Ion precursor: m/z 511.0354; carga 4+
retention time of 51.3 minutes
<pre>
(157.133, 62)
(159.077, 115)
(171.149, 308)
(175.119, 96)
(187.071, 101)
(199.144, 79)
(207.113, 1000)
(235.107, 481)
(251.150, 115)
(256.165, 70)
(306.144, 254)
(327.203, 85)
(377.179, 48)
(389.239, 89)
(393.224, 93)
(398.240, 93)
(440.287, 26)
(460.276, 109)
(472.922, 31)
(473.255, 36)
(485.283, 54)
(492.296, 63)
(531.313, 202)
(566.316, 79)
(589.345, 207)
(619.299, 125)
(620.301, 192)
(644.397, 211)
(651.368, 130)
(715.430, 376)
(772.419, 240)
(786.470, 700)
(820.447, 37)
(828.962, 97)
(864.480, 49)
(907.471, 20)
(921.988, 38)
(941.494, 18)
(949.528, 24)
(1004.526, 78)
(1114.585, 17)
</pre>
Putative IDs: {"VVDALNQGLPRIPYRDSK": "90%"}
Mods: none
Precursor mass error: +0.4 ppm
Explained intensity: 17%
Cleavages seen: 6 of 17
Taxon: Mus musculus
Fragment matches: 171.15 -> a_2; 199.14 -> b_2; 566.32 -> y_9(2+); 651.37 -> y_11(2+); 772.42 -> y_13(2+); 820.45 -> y_14-17(2+); 828.96 -> y_14(2+); 864.48 -> y_15(2+); 921.99 -> y_16(2+)
Likely interfering peptide: AYAALAALEK [z=2] - 235.11 -> b_2; 306.14 -> b_3; 377.18 -> b_4; 389.24 -> y_3; 460.28 -> y_4; 531.31 -> y_5; 644.40 -> y_6; 715.43 -> y_7; 786.47 -> y_8; 949.53 -> y_9

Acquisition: The sample was obtained from Mus musculus. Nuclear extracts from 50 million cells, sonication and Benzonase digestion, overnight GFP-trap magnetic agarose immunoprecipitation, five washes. Peptides were generated by digestion with trypsin. Mass spectrometer: Q Exactive HF-X. Fragmentation method: HCD.